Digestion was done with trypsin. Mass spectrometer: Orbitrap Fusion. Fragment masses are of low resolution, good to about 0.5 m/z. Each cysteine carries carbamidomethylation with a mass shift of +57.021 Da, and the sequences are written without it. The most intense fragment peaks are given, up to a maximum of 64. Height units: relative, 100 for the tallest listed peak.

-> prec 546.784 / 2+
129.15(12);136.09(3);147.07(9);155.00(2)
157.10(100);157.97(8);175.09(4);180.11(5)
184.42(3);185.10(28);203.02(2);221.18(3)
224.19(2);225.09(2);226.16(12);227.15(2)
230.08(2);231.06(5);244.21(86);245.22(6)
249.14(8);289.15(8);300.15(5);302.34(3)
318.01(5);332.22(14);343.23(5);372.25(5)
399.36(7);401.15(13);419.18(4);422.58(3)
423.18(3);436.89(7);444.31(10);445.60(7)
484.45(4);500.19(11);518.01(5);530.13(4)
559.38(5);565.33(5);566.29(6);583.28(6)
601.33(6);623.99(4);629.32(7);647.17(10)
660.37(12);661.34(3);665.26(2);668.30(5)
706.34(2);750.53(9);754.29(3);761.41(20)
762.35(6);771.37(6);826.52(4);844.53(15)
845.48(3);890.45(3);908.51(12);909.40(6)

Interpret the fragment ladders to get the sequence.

Precursor m/z 546.784 at 2+ works out to 1091.553 Da neutral mass.

From a start of water plus a proton (19.018), the y ions read from the C-terminal end:
y1 147.07: +128.05 = K/Q
y2 244.21: +97.14 = P
y3 343.23: +99.02 = V
y4 444.31: +101.08 = T
y5 559.38: +115.07 = D
y6 660.37: +100.99 = T
y7 761.41: +101.04 = T
y8 908.51: +147.10 = a gap consistent with F, or M(+15.99)
Step from the final y ion to the whole peptide (MH+): 184.05 = a gap consistent with A + L/I, or P + S

We read the b series from the N-terminus, starting from a proton (1.007):
b2 185.10: +184.09 = a gap consistent with A + L/I, or P + S
b3 332.22: +147.12 = a gap consistent with F, or M(+15.99)

Putting the steps together: [184.09][147.12]TTDTVP(K/Q). This is not a full sequence.

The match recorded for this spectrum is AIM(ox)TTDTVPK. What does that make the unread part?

AI weighs 184.121, for the gap of 184.09.
M(ox) weighs 147.035, for the gap of 147.12.
The peptide's calculated mass is 1091.553 Da.

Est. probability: 99%
Ion assignments: 157.10 a2; 244.21 y2; 185.10 b2; 761.41 y7; 332.22 b3; 226.16 y2-18; 908.51 y8; 660.37 y6; 129.15 y1-18; 444.31 y4; 147.07 y1; 762.35 y7 isotope; 909.40 y8 isotope; 559.38 y5; 343.23 y3; 661.34 y6 isotope; 890.45 y8-18